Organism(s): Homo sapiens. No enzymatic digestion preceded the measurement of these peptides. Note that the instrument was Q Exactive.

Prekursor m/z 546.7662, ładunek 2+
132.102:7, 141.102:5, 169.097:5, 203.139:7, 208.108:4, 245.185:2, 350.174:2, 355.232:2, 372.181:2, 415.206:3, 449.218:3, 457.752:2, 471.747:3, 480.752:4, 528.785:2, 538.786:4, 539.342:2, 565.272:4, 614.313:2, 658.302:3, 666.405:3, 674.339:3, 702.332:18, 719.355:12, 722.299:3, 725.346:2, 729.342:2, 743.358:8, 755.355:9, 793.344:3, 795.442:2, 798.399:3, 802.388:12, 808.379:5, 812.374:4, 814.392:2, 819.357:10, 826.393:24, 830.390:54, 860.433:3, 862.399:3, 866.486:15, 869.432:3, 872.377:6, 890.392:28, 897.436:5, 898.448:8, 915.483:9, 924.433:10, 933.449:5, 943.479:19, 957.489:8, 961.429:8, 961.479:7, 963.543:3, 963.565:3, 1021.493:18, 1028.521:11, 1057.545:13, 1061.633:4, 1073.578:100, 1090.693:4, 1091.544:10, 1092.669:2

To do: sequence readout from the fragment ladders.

The uncharged mass of the precursor at m/z 546.7662 (2+) is 1091.518 Da.

The y ions, taken from the C-terminus, build up from water plus a proton (19.018):
y1 132.102: +113.084 = L/I
y2 203.139: +71.037 = A
y3 350.174: +147.035 = M(+15.99)
y ion 924.433: +574.259 = a stretch of undetermined residues
y ion 1021.493: +97.060 = P
Difference between MH+ and the last y ion: 71.03 = A

b ladder from the N-terminus, baseline proton = 1.007:
b2 169.097: +168.090 = possibly A + P (order not shown)
b ion 614.313: +445.216 = a stretch of undetermined residues
b ion 743.358: +129.045 = E
b ion 890.392: +147.034 = M(+15.99)
b ion 961.429: +71.037 = A
What remains between the final b ion and the whole peptide (MH+, less water)? 113.09 = L/I

From these steps alone: AP[gap 445.216]EM[+15.9949]AL. L stands for leucine or isoleucine, which have the same mass.

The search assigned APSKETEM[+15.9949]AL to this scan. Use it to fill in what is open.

SKET accounts for the 445.216 gap (calc. 445.217).
Calculated mass 1091.517 Da; observed 1091.518 Da.

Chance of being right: 99%
Ions assigned:
890.392	b8+
826.393	b8-CH4SO+
1021.493	y9+
924.433	y8+
961.429	b9+
957.489	y9-CH4SO+
743.358	b7+
203.139	y2+
132.102	y1+
872.377	b8-H2O+
141.102	a2+
169.097	b2+
897.436	b9-CH4SO+
862.399	a8+
860.433	y8-CH4SO+
350.174	y3+
614.313	b6+
725.346	b7-H2O+
372.181	b7++